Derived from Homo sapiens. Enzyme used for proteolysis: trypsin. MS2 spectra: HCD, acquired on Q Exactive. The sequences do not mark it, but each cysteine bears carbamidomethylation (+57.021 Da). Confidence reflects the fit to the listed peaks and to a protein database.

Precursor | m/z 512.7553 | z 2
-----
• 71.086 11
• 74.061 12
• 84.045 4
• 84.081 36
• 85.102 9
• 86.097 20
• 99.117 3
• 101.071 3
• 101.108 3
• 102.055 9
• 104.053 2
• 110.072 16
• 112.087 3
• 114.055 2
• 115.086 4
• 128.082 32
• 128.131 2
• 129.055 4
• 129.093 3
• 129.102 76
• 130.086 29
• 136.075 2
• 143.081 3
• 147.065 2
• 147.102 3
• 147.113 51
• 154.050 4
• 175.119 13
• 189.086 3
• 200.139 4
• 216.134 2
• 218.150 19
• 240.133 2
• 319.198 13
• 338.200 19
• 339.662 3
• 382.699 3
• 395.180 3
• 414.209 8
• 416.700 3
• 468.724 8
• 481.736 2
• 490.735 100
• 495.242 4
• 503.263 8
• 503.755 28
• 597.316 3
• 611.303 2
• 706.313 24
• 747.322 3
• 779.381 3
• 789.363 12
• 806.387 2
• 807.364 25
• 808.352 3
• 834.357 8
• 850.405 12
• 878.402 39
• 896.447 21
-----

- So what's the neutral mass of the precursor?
  1023.496 Da, the result of (m/z minus 1.00728) times 2.

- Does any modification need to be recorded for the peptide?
  No reportable modification.

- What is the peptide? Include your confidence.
  AARDYETAK
Conf.: 98%

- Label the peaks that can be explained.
  74.061 (imm. T), 84.045 (imm. E-H2O), 84.081 (imm. K-NH3), 101.108 (imm. K), 102.055 (imm. E), 112.087 (imm. R-NH3), 115.086 (a2), 129.102 (y1-H2O), 130.086 (y1-NH3), 136.075 (imm. Y), 143.081 (b2), 147.113 (y1), 200.139 (y2-H2O), 218.150 (y2), 319.198 (y3), 395.180 (b7-H2O^2), 414.209 (b4), 468.724 (y8-NH3^2), 503.755 (p-H2O^2), 611.303 (y5), 706.313 (b6), 807.364 (b7), 850.405 (a8), 878.402 (b8)

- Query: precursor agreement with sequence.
  The computed m/z is 512.7565; the error is therefore -2.4 ppm.

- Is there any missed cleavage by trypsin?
  Count: 1. Location: after R3.

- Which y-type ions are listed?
  y1, y2, y3 and y5.